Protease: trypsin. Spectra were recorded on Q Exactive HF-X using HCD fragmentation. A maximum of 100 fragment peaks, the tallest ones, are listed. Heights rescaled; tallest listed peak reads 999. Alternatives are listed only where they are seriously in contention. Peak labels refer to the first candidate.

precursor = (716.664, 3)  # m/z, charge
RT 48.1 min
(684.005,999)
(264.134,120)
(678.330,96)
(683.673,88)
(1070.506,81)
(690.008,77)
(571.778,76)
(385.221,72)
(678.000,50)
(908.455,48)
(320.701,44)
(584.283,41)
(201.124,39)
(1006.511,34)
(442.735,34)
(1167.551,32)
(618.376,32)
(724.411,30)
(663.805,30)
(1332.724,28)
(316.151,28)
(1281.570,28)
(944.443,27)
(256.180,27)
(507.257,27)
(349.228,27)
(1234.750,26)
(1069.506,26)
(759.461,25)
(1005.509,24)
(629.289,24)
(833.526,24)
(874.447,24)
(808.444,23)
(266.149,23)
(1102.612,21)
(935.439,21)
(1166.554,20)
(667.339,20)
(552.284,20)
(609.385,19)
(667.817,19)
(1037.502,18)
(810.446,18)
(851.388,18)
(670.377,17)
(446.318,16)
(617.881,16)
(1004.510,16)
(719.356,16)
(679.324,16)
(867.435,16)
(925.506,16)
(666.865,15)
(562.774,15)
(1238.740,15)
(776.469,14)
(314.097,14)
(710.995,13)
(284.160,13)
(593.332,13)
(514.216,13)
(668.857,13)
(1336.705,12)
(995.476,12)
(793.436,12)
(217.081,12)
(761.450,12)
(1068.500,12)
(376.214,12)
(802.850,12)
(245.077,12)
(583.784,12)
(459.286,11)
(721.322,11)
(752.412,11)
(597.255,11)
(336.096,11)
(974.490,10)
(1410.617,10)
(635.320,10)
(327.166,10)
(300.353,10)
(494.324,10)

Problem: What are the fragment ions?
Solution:
* 349.228 = y3+
* 256.180 = y4++
* 320.701 = y5++
* 385.221 = y6++
* 442.735 = y7++
* 507.257 = y8++
* 571.778 = y9++
* 629.289 = y10++
* 446.318 = b4+
* 609.385 = b5+
* 724.411 = b6+
* 494.324 = y4-NH3+
* 752.412 = y6-NH3+
* 376.214 = y6-H2O++
* 867.435 = y7-NH3+
* 562.774 = y9-H2O++
* 663.805 = y11-H3PO4++
* 721.322 = y12-H3PO4++
* 802.850 = y13-H3PO4++
* 944.443 = y16-H3PO4++
* 793.436 = b7-H3PO4+
* 908.455 = b8-H3PO4+
* 1037.502 = b9-H3PO4+
* 1166.554 = b10-H3PO4+
* 1281.570 = b11-H3PO4+
* 1410.617 = b12-H3PO4+
* 851.388 = b14-H3PO4++
* 935.439 = b16-H3PO4++
* 684.005 = precursor-H3PO4+++
* 710.995 = precursor-NH3+++
* 217.081 = internal-DE-CO
* 245.077 = internal-DE

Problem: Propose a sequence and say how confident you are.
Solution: R(+6.02)GLLYDS(+79.97)DEEDEER(+6.02)PAR(+6.02) (99%)

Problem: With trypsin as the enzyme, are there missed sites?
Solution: Zero missed sites.

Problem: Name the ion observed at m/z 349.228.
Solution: It is y3+ at m/z 349.228: the last 3 residues (PAR), charge 1+.